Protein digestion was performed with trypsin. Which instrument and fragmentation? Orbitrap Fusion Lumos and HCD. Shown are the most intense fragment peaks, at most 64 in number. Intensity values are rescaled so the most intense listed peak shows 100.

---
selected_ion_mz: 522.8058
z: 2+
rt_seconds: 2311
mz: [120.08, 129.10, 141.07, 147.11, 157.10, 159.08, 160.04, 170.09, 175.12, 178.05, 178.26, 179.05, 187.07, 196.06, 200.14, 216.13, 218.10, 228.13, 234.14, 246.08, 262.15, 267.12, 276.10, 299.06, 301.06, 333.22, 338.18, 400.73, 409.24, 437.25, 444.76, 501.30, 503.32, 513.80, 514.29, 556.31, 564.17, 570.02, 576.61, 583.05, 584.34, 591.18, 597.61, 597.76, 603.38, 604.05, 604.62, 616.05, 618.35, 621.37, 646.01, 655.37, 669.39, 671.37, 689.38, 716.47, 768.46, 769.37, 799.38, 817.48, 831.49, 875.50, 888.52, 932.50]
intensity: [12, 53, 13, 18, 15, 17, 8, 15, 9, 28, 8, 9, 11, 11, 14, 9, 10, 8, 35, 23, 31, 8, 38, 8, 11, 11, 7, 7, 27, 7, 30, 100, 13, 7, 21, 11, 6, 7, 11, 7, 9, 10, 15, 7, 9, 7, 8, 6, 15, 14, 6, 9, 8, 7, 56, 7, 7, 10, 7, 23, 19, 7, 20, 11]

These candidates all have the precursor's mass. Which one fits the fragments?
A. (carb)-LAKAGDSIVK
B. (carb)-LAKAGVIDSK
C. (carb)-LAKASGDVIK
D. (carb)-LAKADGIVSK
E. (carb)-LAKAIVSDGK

Option D: (carb)-LAKADGIVSK.

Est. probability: 0.90
Explained peaks:
  129.10 a1
  147.11 y1
  157.10 b1
  200.14 a2
  216.13 y2-H2O
  228.13 b2
  234.14 y2
  333.22 y3
  400.73 y8-NH3^2
  409.24 y8^2
  444.76 y9^2
  503.32 y5
  513.80 precursor-H2O^2
  514.29 precursor-NH3^2
  618.35 y6
  671.37 y7-H2O
  689.38 y7
  817.48 y8
  888.52 y9